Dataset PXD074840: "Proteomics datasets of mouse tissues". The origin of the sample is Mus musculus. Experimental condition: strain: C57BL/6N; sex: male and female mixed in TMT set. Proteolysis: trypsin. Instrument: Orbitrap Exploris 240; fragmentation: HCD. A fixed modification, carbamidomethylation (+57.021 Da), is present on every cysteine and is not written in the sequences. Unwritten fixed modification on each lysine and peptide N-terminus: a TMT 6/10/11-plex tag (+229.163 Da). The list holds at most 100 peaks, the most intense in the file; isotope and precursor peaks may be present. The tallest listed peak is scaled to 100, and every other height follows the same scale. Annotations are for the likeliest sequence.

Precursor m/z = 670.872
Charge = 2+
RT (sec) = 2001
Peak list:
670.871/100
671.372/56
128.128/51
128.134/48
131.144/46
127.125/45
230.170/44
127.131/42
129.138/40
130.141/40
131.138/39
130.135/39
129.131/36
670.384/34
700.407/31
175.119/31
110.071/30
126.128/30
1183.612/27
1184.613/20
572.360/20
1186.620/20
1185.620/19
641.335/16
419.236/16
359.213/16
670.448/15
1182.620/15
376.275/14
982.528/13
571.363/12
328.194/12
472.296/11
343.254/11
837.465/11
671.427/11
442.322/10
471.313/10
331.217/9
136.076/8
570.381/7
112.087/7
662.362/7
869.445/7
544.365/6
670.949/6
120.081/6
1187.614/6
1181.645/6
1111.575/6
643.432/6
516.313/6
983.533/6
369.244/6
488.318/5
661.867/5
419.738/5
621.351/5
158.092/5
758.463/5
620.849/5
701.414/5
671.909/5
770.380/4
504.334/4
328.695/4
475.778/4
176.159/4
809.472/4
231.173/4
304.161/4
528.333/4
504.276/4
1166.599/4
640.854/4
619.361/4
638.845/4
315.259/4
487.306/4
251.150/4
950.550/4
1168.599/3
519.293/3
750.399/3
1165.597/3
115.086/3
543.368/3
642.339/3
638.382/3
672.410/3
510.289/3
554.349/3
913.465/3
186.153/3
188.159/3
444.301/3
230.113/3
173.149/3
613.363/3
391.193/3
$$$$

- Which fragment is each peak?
  175.119 y1 +R, 304.161 y2 +E, 391.193 y3 +S, 504.276 y4 +L, 641.335 y5 +H, 770.380 y6 +E, 869.445 y7 +V, 982.528 y8 +I, 359.213 b1 +E, 472.296 b2 +I, 571.363 b3 +V, 700.407 b4 +E, 837.465 b5 +H, 419.236 b5^2, 950.550 b6 +L, 475.778 b6^2, 519.293 b7^2 +S, 158.092 y1-NH3, 510.289 b7-H2O^2, 331.217 a1, 444.301 a2, 543.368 a3, 672.410 a4, 809.472 a5, 661.867 parent-H2O^2, 662.362 parent-NH3^2, 670.871 parent^2, 110.071 immonium H, 112.087 immonium R-NH3, 230.170 cleaved tag, 126.128 reporter, 127.125 reporter, 127.131 reporter, 128.128 reporter, 128.134 reporter, 129.131 reporter, 129.138 reporter, 130.135 reporter, 130.141 reporter, 131.138 reporter, 131.144 reporter, 231.173 cleaved tag isotope, 419.738 b5^2 isotope, 642.339 y5 isotope, 671.372 parent^2 isotope, 701.414 b4 isotope, 983.533 y8 isotope

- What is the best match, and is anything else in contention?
  EIVEHLSER [confident, 99%]